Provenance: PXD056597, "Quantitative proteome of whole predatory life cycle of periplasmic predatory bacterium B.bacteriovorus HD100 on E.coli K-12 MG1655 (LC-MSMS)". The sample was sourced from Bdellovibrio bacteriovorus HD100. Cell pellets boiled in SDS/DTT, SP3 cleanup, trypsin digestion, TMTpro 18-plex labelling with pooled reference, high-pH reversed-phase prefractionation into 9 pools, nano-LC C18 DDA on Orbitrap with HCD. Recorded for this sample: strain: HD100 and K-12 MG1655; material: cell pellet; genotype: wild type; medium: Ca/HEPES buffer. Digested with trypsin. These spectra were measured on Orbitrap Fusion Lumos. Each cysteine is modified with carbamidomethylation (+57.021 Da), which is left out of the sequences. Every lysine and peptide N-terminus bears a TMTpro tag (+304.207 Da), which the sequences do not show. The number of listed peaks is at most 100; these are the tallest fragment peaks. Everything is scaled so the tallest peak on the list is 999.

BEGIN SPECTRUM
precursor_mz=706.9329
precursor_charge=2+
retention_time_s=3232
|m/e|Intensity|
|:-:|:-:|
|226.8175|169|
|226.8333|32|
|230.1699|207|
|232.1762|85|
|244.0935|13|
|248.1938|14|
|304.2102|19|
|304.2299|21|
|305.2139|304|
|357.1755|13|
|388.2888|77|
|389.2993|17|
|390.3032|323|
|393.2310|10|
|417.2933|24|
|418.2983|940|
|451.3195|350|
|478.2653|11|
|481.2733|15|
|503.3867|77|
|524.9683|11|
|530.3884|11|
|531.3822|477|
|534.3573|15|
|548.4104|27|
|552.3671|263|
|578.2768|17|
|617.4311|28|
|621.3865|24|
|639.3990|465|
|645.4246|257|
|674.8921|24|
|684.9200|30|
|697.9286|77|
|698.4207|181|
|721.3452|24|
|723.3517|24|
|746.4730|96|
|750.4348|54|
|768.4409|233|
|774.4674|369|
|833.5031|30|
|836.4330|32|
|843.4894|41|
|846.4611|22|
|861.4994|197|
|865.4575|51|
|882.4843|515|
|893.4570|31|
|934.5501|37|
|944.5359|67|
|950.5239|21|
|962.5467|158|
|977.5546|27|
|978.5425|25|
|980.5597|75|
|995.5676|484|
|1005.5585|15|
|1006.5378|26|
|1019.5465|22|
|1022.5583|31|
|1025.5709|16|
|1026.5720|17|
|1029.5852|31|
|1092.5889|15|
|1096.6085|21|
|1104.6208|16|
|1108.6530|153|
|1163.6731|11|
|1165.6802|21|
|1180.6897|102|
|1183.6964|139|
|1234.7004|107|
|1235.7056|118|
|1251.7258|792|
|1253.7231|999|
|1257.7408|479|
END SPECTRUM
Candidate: LINESTK
Match confidence: 99%
Formula: C50[13C]14H111N11[15N]4O19
Calculated mass: 1411.8532 Da
Error: -1.4 ppm
Backbone bonds with an ion: 6 of 6
Observed mass: 1411.851 Da
Residues the ladder does not order: none
Fragment matches:
418.2983 → b1
882.4843 → y5
995.5676 → y6
531.3822 → b2
639.3990 → y3
774.4674 → b4
451.3195 → y1
390.3032 → a1
305.2139 → cleaved tag
552.3671 → y2
645.4246 → b3
768.4409 → y4
861.4994 → b5
698.4207 → precursor-17^2
962.5467 → b6
746.4730 → a4
697.9286 → precursor-18^2
503.3867 → a2
944.5359 → b6-18
750.4348 → y4-18
865.4575 → y5-17
843.4894 → b5-18
934.5501 → a6
833.5031 → a5
617.4311 → a3
977.5546 → y6-18
978.5425 → y6-17
621.3865 → y3-18
534.3573 → y2-18
357.1755 → int. INE
244.0935 → int. NE